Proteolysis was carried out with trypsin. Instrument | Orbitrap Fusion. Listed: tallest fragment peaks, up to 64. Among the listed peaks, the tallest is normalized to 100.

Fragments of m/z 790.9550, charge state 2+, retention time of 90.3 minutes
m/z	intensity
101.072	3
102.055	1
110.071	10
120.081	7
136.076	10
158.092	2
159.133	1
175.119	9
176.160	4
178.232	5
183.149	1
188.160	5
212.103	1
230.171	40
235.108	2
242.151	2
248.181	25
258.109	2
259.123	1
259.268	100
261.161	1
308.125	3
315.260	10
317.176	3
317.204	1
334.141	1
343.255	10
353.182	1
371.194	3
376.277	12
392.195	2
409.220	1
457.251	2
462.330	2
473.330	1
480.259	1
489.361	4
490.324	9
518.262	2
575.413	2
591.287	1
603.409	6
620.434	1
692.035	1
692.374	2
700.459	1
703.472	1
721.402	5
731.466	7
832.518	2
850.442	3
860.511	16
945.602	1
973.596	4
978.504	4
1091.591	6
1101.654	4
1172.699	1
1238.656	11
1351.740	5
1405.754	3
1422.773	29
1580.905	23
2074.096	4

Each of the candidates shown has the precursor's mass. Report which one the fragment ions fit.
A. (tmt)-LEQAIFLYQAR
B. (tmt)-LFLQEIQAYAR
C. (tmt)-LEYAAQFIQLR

Best fit: B

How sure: 99%
Fragment assignments:
- 175.119: y1
- 409.220: y3
- 480.259: y4
- 721.402: y6
- 850.442: y7
- 978.504: y8
- 1091.591: y9
- 1238.656: y10
- 343.255: b1
- 490.324: b2
- 603.409: b3
- 731.466: b4
- 860.511: b5
- 973.596: b6
- 1101.654: b7
- 1172.699: b8
- 158.092: y1-NH3
- 392.195: y3-NH3
- 591.287: y5-NH3
- 315.260: a1
- 462.330: a2
- 575.413: a3
- 703.472: a4
- 832.518: a5
- 945.602: a6
- 1580.905: precursor
- 353.182: int. LQE-H2O
- 371.194: int. LQE
- 518.262: int. FLQE
- 101.072: imm. Q
- 102.055: imm. E
- 120.081: imm. F
- 136.076: imm. Y
- 230.171: cleaved tag